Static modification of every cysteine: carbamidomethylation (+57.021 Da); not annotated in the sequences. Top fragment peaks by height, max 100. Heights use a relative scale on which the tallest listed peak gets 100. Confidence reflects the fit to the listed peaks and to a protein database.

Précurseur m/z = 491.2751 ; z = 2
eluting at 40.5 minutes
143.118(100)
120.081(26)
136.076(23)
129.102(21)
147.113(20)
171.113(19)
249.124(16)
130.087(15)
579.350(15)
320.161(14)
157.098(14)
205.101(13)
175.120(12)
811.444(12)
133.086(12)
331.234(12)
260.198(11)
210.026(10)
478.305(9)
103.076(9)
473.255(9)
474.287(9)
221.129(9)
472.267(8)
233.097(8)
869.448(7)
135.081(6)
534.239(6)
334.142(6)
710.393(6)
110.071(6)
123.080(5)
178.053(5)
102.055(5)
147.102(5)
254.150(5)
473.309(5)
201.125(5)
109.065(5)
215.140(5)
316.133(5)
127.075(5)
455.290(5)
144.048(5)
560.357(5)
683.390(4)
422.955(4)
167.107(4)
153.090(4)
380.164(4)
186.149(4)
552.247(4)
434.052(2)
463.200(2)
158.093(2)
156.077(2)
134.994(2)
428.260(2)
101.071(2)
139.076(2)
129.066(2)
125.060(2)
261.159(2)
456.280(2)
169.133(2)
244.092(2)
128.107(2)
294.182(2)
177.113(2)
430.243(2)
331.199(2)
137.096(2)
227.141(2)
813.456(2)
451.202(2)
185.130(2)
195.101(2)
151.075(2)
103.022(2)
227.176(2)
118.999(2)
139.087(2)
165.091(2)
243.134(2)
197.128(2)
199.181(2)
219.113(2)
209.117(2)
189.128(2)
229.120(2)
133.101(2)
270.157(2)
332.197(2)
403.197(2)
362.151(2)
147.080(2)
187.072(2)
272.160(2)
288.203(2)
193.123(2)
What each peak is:
120.081	imm. F
129.102	y1-H2O
130.087	y1-NH3
143.118	a2
147.113	y1
171.113	b2
254.150	b3-H2O
260.198	y2
272.160	b3
316.133	int(TMT-H2O)
320.161	int(TFA)
331.234	y3
332.197	int(FAL)
334.142	int(TMT)
362.151	int(MTF-H2O)
380.164	int(MTF)
403.197	b4
451.202	int(MTFA)
478.305	y4
579.350	y5
710.393	y6
811.444	y7
First choice: GITMTFALK [0.99]
Modifications: none
Elemental formula: C45H76N10O12S
Monoisotopic mass: 980.5365 Da
Error: -0.9 ppm
Explained intensity: 47%
Bonds covered: 7 of 8
Protein match: Cilia- and flagella-associated protein 47 (CFAP47, Q6ZTR5)
Location: 1962-1970
Species: Homo sapiens
Precursor neutral mass: 980.536 Da

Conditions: Species of origin: Homo sapiens. Sample details: material: ejaculated spermatozoa. The protease used was trypsin. The spectra were recorded with HCD fragmentation.